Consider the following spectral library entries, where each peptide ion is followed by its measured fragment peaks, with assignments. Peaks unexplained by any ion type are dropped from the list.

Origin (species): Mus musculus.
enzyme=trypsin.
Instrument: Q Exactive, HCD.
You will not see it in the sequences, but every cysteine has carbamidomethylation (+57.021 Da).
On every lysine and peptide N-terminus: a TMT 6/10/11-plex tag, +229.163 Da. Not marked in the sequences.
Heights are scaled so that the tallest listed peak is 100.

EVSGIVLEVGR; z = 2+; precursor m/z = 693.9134
(1056.6162 15) b8
(1028.6128 28) y10
(929.5410 21) y9
(927.5717 14) b7
(842.5106 9) y8
(814.4885 50) b6
(786.4950 5) a6
(715.4198 58) b5
(687.4268 15) a5
(685.4107 5) precursor-H2O++ iso1
(684.9045 4) precursor-H2O++
(672.4052 7) y6
(602.3353 41) b4
(573.3361 8) y5
(545.3132 11) b3
(460.2522 7) y4
(458.2823 25) b2
(430.2873 12) a2
(359.2132 67) b1
(357.2139 5) VSGI internal
(342.2028 7) VLE internal
(331.2104 45) y3
(314.1829 11) y3-NH3
(258.1454 6) SGI internal
(243.1343 11) LE internal
(232.1410 9) y2
(230.1706 100) intact tag
(215.1146 16) y2-NH3
(213.1599 6) IV internal
(185.1652 4) IV-CO internal
(175.1193 50) y1
(158.0926 23) y1-NH3
(112.0874 8) immonium R-NH3
(102.0554 7) immonium E
P(correct): 99%

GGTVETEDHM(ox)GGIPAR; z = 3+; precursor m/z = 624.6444
(1018.4909 50) b8
(903.4644 12) b7
(875.4729 6) a7
(790.4324 12) y8-CH4SO
(774.4230 9) b6
(756.4095 6) b6-H2O
(717.3712 6) y7
(673.3720 38) b5
(653.3737 61) y7-CH4SO
(645.3765 7) a5
(578.2778 15) b9++
(570.3369 67) y6
(544.3298 27) b4
(516.3355 11) a4
(513.3169 7) y5
(445.2617 29) b3
(427.2491 7) b3-H2O
(417.2661 7) a3
(343.2088 28) y3
(326.1830 35) y3-NH3
(253.0936 11) DH internal
(230.1705 28) intact tag
(225.0984 10) DH-CO internal
(175.1193 38) y1
(169.0975 12) PA internal
(141.1027 6) PA-CO internal
(110.0719 100) immonium H
(102.0556 13) immonium E
P(correct): 99%

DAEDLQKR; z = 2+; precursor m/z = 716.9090
(1088.6313 18) y7
(901.4486 15) b6
(888.5505 10) y5
(773.5187 41) y4
(756.4942 11) y4-NH3
(708.4019 31) precursor-NH3++
(707.9067 11) precursor-H2O++
(660.3051 71) b4
(545.2777 23) b3
(544.8171 55) y7++
(444.7775 14) y5++
(416.2359 9) b2
(388.2395 9) a2
(387.2644 35) y4++
(345.1977 42) b1
(230.1706 100) intact tag
(175.1192 66) y1
(158.0926 13) y1-NH3
(112.0874 13) immonium R-NH3
P(correct): 90%

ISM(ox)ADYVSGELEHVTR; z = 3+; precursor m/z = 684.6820
(1126.5858 5) y10
(1027.5176 31) y9
(940.4855 12) y8
(926.4502 16) b6
(862.4518 13) b6-CH4SO
(763.3862 47) b5
(754.4210 13) y6
(699.3882 54) b5-CH4SO
(648.3594 11) b4
(641.3372 12) y5
(584.3603 5) b4-CH4SO
(577.3221 24) b3
(513.3259 4) b3-CH4SO
(512.2949 30) y4
(430.2866 12) b2
(412.2761 10) b2-H2O
(375.2353 13) y3
(343.2547 19) b1
(315.2599 10) a1
(276.1669 20) y2
(274.1035 6) SGE internal
(267.1086 4) EH internal
(256.6509 7) y4++
(249.0983 5) EH-H2O internal
(237.1349 7) HV internal
(230.1705 52) intact tag
(209.1398 5) HV-CO internal
(187.0716 11) AD internal
(175.1193 24) y1
(158.0928 4) y1-NH3
(145.0608 5) SG internal
(136.0759 100) immonium Y
(110.0718 27) immonium H
(102.0555 9) immonium E
P(correct): 99%